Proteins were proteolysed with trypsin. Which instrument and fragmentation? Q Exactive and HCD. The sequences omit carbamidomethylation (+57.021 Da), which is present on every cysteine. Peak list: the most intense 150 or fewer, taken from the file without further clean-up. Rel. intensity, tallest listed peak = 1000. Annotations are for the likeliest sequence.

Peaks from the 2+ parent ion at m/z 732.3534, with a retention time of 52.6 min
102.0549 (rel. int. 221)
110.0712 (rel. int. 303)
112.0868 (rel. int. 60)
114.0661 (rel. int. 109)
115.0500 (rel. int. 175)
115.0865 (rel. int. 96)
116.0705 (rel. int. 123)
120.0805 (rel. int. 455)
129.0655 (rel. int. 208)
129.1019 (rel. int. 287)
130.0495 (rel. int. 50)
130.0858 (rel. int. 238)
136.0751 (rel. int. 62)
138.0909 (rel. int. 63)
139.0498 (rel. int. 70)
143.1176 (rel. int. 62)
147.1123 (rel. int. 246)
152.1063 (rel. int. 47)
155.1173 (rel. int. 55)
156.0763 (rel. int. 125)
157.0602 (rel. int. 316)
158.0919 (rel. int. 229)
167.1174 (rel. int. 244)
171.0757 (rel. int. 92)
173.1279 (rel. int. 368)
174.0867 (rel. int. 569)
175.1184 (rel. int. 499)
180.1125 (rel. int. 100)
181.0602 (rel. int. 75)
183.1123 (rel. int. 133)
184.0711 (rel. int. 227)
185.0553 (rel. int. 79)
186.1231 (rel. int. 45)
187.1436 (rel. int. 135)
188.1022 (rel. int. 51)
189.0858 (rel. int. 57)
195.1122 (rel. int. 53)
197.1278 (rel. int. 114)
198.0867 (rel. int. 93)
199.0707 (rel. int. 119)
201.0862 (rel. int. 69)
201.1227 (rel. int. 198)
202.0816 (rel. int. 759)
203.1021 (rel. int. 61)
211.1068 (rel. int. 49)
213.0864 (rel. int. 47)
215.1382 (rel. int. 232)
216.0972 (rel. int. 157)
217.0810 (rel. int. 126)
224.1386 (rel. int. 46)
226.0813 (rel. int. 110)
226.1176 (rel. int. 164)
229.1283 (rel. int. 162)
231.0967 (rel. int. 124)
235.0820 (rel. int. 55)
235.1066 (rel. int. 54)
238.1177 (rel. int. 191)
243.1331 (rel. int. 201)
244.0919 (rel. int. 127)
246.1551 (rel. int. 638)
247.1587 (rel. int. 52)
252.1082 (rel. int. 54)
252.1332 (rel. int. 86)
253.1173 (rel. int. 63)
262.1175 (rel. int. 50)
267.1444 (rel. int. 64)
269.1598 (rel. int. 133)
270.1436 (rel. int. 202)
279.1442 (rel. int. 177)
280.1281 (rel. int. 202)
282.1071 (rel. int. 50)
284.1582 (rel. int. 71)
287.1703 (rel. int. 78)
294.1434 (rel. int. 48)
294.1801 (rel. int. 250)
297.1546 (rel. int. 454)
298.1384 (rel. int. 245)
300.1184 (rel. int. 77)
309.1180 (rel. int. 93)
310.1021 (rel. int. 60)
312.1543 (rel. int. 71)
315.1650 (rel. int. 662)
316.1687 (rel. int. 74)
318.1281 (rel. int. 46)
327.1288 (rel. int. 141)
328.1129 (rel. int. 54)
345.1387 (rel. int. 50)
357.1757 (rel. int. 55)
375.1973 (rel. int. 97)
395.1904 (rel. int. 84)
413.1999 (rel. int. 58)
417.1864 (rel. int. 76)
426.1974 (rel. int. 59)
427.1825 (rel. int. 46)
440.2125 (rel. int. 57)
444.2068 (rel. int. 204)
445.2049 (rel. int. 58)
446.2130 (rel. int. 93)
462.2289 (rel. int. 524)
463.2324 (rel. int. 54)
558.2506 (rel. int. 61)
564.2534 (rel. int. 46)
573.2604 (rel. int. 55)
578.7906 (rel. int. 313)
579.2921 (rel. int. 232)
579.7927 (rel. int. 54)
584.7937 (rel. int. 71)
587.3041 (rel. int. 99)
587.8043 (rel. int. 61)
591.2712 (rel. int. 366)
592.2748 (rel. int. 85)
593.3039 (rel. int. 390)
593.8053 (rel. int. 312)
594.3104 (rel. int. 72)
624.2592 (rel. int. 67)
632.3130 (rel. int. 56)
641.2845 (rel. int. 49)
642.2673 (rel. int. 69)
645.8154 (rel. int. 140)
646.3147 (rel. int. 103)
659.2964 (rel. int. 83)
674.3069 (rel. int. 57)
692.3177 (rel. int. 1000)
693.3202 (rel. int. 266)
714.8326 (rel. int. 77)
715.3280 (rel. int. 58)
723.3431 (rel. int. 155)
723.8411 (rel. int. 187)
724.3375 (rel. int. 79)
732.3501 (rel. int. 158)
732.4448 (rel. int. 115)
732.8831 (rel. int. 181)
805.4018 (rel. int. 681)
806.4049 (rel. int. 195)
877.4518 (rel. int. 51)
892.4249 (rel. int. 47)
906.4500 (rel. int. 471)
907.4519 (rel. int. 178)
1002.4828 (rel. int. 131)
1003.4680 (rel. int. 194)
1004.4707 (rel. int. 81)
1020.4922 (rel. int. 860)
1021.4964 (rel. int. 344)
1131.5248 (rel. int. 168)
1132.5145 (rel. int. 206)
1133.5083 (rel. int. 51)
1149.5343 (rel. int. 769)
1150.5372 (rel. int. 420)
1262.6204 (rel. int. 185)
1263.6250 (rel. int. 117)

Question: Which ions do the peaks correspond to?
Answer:
| m/z | ion |
|---|---|
| 175.1184 | y(1) +R |
| 246.1551 | y(2) +A |
| 375.1973 | y(3) +E |
| 462.2289 | y(4) +S |
| 591.2712 | y(5) +E |
| 692.3177 | y(6) +T |
| 805.4018 | y(7) +L |
| 906.4500 | y(8) +T |
| 1020.4922 | y(9) +N |
| 1149.5343 | y(10) +E |
| 1262.6204 | y(11) +L |
| 202.0816 | b(2) +NS |
| 315.1650 | b(3) +L |
| 444.2068 | b(4) +E |
| 558.2506 | b(5) +N |
| 659.2964 | b(6) +T |
| 158.0919 | y(1)-NH3 |
| 229.1283 | y(2)-NH3 |
| 573.2604 | y(5)-H2O |
| 674.3069 | y(6)-H2O |
| 1003.4680 | y(9)-NH3 |
| 1131.5248 | y(10)-H2O |
| 1132.5145 | y(10)-NH3 |
| 184.0711 | b(2)-H2O |
| 185.0553 | b(2)-NH3 |
| 297.1546 | b(3)-H2O |
| 298.1384 | b(3)-NH3 |
| 426.1974 | b(4)-H2O |
| 427.1825 | b(4)-NH3 |
| 641.2845 | b(6)-H2O |
| 642.2673 | b(6)-NH3 |
| 174.0867 | a(2) |
| 287.1703 | a(3) |
| 723.3431 | parent-H2O(2+) |
| 723.8411 | parent-NH3(2+) |
| 732.3501 | parent(2+) |
| 173.1279 | int. SL-CO |
| 183.1123 | int. SL-H2O |
| 187.1436 | int. TL-CO |
| 188.1022 | int. NT-CO |
| 189.0858 | int. ES-CO |
| 197.1278 | int. TL-H2O |
| 198.0867 | int. NT-H2O |
| 199.0707 | int. ES-H2O |
| 201.0862 | int. EA |
| 201.1227 | int. SL |
| 203.1021 | int. TE-CO |
| 213.0864 | int. TE-H2O |
| 215.1382 | int. TL |
| 216.0972 | int. NT |
| 217.0810 | int. ES |
| 226.0813 | int. EN-H2O |
| 231.0967 | int. TE |
| 243.1331 | int. LE |
| 244.0919 | int. EN |
| 300.1184 | int. TES-H2O |
| 318.1281 | int. TES |
| 327.1288 | int. ENT-H2O |
| 345.1387 | int. ENT |
| 357.1757 | int. LEN |
| 102.0549 | imm. E |
| 112.0868 | imm. R-NH3 |
| 247.1587 | y(2) 13C |
| 316.1687 | b(3) 13C |
| 463.2324 | y(4) 13C |
| 592.2748 | y(5) 13C |
| 693.3202 | y(6) 13C |
| 724.3375 | parent-NH3(2+) 13C |
| 806.4049 | y(7) 13C |
| 907.4519 | y(8) 13C |
| 1004.4707 | y(9)-NH3 13C |
| 1021.4964 | y(9) 13C |
| 1133.5083 | y(10)-NH3 13C |
| 1150.5372 | y(10) 13C |
| 1263.6250 | y(11) 13C |

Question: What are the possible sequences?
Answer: NSLENTLTESEAR (prob. 0.99)

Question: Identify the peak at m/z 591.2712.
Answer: The identity of the m/z 591.2712 peak is y(5): the last 5 residues (ESEAR), charge 1+.